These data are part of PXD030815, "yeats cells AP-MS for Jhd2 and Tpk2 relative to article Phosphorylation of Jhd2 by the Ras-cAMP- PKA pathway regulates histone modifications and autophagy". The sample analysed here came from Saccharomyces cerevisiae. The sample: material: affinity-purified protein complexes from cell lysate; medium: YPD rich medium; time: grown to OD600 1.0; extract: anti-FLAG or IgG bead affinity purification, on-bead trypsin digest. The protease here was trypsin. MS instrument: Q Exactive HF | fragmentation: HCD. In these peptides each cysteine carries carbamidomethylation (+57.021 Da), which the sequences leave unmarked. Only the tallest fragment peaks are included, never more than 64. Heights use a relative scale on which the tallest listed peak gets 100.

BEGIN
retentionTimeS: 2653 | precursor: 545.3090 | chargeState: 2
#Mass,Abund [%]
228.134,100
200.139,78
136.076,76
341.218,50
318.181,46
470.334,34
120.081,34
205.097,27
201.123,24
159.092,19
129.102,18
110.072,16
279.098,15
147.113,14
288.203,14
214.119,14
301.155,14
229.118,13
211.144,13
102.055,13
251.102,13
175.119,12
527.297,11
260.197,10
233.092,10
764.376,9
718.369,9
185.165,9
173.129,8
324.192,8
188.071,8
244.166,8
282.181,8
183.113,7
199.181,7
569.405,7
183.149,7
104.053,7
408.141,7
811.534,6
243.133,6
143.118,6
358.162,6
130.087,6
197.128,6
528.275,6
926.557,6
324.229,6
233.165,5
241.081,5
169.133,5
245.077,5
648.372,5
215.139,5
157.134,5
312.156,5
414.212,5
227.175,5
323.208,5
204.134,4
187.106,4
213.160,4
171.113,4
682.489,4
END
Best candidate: YDELVPLIK (90%)
Modified residues: none
Molecular formula: C52H84N10O15
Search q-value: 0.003
Species: Saccharomyces cerevisiae
Precursor neutral mass: 1088.603 Da
Peptide ends: one end was not made by the enzyme
Order taken from the database: P6-L7
Peak identities: 102.055 imm E; 129.102 y1-H2O; 130.087 y1-NH3; 136.076 imm Y; 147.113 y1; 251.102 a2; 260.197 y2; 279.098 b2; 324.229 int. PLI; 358.162 int. DEL; 408.141 b3; 470.334 y4; 569.405 y5; 682.489 y6; 811.534 y7; 926.557 y8